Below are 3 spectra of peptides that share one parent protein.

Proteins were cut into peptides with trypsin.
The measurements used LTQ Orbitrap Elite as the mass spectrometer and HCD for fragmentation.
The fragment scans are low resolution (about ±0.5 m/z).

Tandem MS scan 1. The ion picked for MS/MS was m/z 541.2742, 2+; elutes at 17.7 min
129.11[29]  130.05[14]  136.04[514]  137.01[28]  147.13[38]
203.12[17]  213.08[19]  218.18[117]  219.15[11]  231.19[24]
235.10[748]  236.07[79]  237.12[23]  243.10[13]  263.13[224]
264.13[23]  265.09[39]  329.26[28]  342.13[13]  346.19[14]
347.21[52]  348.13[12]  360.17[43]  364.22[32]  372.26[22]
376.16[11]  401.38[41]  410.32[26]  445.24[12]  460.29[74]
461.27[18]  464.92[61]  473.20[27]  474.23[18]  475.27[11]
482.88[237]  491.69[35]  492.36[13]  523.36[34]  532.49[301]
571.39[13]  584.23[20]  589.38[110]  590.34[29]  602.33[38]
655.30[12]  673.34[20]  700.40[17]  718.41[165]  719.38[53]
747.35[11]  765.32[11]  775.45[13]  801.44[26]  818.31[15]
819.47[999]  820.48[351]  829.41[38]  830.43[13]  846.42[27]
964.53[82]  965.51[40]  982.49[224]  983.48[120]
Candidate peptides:
  VYTEELEAK (confidence 99%)
Marked peaks: 129.11 y1-H2O; 136.04 immonium Y; 147.13 y1; 218.18 y2; 235.10 a2; 263.13 b2; 329.26 y3-H2O; 347.21 y3; 364.22 b3; 410.32 y7^2+; 460.29 y4; 461.27 y4 isotope; 482.88 y8-H2O^2+; 491.69 y8^2+; 532.49 parent-H2O^2+; 589.38 y5; 590.34 y5 isotope; 718.41 y6; 719.38 y6 isotope; 801.44 y7-H2O; 819.47 y7; 820.48 y7 isotope; 846.42 b7-H2O; 964.53 y8-H2O; 982.49 y8; 983.48 y8 isotope

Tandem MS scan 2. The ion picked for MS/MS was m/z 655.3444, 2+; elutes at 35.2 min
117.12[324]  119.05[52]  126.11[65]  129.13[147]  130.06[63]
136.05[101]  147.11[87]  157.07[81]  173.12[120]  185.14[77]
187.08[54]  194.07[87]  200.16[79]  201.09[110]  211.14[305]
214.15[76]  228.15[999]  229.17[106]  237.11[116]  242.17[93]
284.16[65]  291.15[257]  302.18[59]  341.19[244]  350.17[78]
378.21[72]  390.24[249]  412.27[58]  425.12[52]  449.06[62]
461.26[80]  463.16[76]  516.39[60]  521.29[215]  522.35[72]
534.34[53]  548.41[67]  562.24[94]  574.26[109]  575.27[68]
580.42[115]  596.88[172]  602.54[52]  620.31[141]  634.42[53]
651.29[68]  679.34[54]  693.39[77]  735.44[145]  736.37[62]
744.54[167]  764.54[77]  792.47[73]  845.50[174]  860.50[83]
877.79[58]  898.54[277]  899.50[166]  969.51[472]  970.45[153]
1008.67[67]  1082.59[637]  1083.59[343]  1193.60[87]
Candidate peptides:
  VQLAYDVMVSGK (confidence 99%)
Marked peaks: 129.13 y1-H2O; 136.05 immonium Y; 147.11 y1; 187.08 y2-NH3; 200.16 a2; 211.14 b2-NH3; 228.15 b2; 291.15 y3; 341.19 b3; 390.24 y4; 412.27 b4; 521.29 y5; 522.35 y5 isotope; 596.88 y11-H2O^2+; 620.31 y6; 735.44 y7; 736.37 y7 isotope; 898.54 y8; 899.50 y8 isotope; 969.51 y9; 970.45 y9 isotope; 1082.59 y10; 1083.59 y10 isotope; 1193.60 y11-NH3

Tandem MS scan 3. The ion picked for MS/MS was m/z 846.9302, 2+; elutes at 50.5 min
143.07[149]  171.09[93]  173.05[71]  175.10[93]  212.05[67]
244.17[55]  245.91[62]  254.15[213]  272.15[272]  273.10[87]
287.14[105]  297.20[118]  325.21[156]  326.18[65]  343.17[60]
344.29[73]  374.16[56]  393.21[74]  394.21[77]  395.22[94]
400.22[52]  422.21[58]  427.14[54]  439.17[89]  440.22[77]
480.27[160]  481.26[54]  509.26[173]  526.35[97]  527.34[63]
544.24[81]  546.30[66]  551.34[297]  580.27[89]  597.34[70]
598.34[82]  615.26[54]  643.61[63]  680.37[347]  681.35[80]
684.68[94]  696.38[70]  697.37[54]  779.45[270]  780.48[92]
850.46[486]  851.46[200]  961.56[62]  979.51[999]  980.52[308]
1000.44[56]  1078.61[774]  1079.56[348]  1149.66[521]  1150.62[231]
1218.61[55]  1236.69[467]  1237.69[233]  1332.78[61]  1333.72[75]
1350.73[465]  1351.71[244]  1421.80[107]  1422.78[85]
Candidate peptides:
  GLTANSAVEAVEASFAR (confidence 99%)
Marked peaks: 143.07 a2; 171.09 b2; 175.10 y1; 244.17 a3; 254.15 b3-H2O; 272.15 b3; 325.21 b4-H2O; 343.17 b4; 393.21 y3; 439.17 b5-H2O; 480.27 y4; 481.26 y4 isotope; 526.35 b6-H2O; 544.24 b6; 551.34 y5; 597.34 b7-H2O; 598.34 b7-NH3; 615.26 b7; 680.37 y6; 681.35 y6 isotope; 696.38 b8-H2O; 779.45 y7; 780.48 y7 isotope; 850.46 y8; 851.46 y8 isotope; 961.56 y9-H2O; 979.51 y9; 980.52 y9 isotope; 1078.61 y10; 1079.56 y10 isotope; 1149.66 y11; 1150.62 y11 isotope; 1218.61 y12-H2O; 1236.69 y12; 1237.69 y12 isotope; 1332.78 y13-H2O; 1333.72 y13-NH3; 1350.73 y13; 1351.71 y13 isotope; 1421.80 y14; 1422.78 y14 isotope

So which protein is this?
2,3-bisphosphoglycerate-independent phosphoglycerate mutase (gpmI, B8I4U4, Ruminiclostridium cellulolyticum).

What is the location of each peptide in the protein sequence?
VYTEELEAK (162-170), VQLAYDVMVSGK (198-209), GLTANSAVEAVEASFAR (210-226).

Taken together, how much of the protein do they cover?
Out of 511 residues, 38; that is 7%.